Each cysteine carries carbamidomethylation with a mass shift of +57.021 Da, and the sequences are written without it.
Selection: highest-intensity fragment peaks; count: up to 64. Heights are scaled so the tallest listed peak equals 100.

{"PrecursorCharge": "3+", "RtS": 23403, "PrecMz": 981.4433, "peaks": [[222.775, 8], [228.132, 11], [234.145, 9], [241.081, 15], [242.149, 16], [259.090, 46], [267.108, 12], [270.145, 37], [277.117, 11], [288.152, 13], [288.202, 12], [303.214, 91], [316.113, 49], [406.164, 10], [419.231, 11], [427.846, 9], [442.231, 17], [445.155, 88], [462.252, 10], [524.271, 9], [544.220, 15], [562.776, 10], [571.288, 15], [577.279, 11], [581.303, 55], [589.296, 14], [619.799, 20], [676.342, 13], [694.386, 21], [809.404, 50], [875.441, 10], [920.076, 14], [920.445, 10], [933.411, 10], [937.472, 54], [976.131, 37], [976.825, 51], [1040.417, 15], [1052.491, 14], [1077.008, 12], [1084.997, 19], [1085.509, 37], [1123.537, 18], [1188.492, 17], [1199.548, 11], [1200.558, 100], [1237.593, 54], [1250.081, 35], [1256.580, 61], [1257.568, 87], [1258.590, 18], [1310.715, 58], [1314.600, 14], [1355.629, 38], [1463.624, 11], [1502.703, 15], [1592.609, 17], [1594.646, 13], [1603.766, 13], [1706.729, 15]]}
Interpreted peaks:
y2 303.214
y4 581.303
y5 694.386
y6 809.404
y7 937.472
y8 1123.537
y9 1237.593
y16²⁺ 1084.997
b3 316.113
b4 445.155
b5 544.220
b9 1040.417
b13 1592.609
y7-NH3 920.445
Proposed peptide: DAEEVTEHEFFEEINWQDLYDRK
Assignment confidence: 99%
Also possible: none in contention
Elemental formula: C131H184N32O46; Precursor mass error: +1.3 ppm; Share of listed intensity explained: 35%; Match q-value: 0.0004; From protein: non-specific serine/threonine protein kinase (TRIADDRAFT_51134, B3SCA2); Residues: 404-426

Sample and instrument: Sampled organism(s): Trichoplax sp. H2. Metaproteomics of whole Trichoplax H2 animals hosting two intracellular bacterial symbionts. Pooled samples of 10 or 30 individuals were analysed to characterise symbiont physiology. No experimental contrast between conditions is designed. The sample: material: whole animals. Cleavage enzyme: trypsin. Data were collected with HCD fragmentation on Q Exactive.